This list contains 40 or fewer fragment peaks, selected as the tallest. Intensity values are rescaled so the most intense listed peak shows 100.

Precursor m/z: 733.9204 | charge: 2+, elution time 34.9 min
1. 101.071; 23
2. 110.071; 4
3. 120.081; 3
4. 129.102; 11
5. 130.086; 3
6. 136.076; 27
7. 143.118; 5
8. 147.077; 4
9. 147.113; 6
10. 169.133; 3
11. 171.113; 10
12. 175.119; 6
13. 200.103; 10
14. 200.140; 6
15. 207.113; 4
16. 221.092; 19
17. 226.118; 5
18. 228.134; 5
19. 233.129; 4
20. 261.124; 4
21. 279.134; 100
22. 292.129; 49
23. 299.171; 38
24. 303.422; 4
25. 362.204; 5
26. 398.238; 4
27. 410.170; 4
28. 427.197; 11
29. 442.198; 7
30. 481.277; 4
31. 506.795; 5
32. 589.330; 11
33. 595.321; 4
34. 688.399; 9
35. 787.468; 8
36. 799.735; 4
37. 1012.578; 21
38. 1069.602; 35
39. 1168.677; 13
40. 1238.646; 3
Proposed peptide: VAQVGPQVVNINTK
How sure: 0.99
Runners-up: n/a
Molecular formula: C64H111N19O20; Calculated mass: 1465.8253 Da; Cleavages seen: 9 of 13; Organism: Mycobacterium tuberculosis; Precursor neutral mass: 1465.826 Da
Assigned peaks: 101.071 [imm Q], 129.102 [y1-H2O], 130.086 [y1-NH3], 143.118 [a2], 147.113 [y1], 171.113 [b2], 299.171 [b3], 362.204 [y3], 398.238 [b4], 506.795 [y9++], 589.330 [y5], 688.399 [y6], 787.468 [y7], 1012.578 [y9], 1069.602 [y10], 1168.677 [y11]

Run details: Species in the dataset: Homo sapiens and Mycobacterium tuberculosis H37Rv. Proof-of-concept study testing whether pulmonary tuberculosis can be diagnosed from exhaled breath condensate (EBC) by detecting Mycobacterium tuberculosis lipids, lipoarabinomannan and proteins. Label-free proteomics compared individual EBCs from smear-positive adult TB patients and culture- or smear-positive children with healthy adults, healthy children and adults with bacterial pneumonia, and followed some children during anti-TB treatment. Sample conditions: material: exhaled breath condensate; extract: total protein, trypsin digest. Cleaved with trypsin. Instrument of acquisition: Q Exactive HF-X.